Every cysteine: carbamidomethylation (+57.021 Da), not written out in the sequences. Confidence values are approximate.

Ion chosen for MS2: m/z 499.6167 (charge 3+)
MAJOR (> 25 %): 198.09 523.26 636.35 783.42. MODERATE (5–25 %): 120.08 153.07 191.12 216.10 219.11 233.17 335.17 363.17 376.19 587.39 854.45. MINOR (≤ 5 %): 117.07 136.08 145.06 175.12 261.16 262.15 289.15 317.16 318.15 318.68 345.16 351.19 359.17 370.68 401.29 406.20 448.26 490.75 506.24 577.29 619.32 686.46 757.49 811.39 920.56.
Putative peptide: [+42.0106]-LSKKGSAFIFNSR - 0.90
PTMs: acetylation on the N-terminus
Formula: C68H109N19O19
Theoretical neutral mass: 1495.8147 Da
Precursor mass error: +9.0 ppm
Bond coverage: 7 of 12
Observed mass: 1495.828 Da
Assignments: int(GS-CO) at 117.07, immonium F at 120.08, int(GS) at 145.06, y1 at 175.12, int(AF-CO) at 191.12, int(GSA-H2O) at 198.09, int(GSA) at 216.10, int(AF) at 219.11, int(FI-CO) at 233.17, int(FI) at 261.16, y2 at 262.15, y5++ at 318.68, y3-NH3 at 359.17, int(GSAF) at 363.17, y3 at 376.19, y9-H2O++ at 490.75, y4-NH3 at 506.24, y4 at 523.26, y5-NH3 at 619.32, y5 at 636.35, y6 at 783.42, y7 at 854.45

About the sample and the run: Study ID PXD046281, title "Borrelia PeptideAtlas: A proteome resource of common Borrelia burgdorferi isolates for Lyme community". Sample species: Borreliella burgdorferi. Recorded for this sample: run type: fraction series; strain: B31-5A4; extract: total proteome, high pH reversed-phase fractionation; fraction: fraction 12.